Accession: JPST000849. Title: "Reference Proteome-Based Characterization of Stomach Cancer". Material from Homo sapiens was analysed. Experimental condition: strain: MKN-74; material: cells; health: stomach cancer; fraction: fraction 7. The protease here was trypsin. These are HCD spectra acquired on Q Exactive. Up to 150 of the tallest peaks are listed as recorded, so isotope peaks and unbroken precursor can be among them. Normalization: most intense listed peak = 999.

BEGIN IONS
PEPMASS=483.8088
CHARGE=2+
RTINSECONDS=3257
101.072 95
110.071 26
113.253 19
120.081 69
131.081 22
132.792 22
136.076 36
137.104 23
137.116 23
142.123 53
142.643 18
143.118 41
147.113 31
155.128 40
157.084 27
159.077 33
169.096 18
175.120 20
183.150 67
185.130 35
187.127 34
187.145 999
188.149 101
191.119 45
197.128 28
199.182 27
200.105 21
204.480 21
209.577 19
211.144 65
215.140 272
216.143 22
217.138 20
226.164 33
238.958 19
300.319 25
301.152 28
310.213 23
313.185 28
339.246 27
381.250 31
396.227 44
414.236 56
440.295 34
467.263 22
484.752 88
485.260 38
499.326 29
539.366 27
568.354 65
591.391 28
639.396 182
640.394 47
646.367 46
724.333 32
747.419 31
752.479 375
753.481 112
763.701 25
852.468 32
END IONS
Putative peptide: TLLAQTLAK[Label:13C(6)15N(2)] (secure, 99%)
Modifications: a heavy SILAC label on K9 | Elemental formula: C37[13C]6H79N9[15N]2O13 | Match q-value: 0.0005 | Organism: Homo sapiens
Assignments: 187.145: a2 | 752.479: y7 | 215.140: b2 | 639.396: y6 | 753.481: y7 M+1 | 188.149: a2 M+1 | 101.072: Q immonium | 568.354: y5 | 414.236: internal-LAQT | 640.394: y6 M+1 | 155.128: y1 | 185.130: internal-LA | 440.295: y4 | 226.164: y2 | 381.250: b4-H2O | 197.128: b2-H2O | 313.185: internal-LAQ | 301.152: internal-AQT | 339.246: y3 | 137.116: y1-H2O | 310.213: b3-H2O | 216.143: b2 M+1 | 200.105: internal-AQ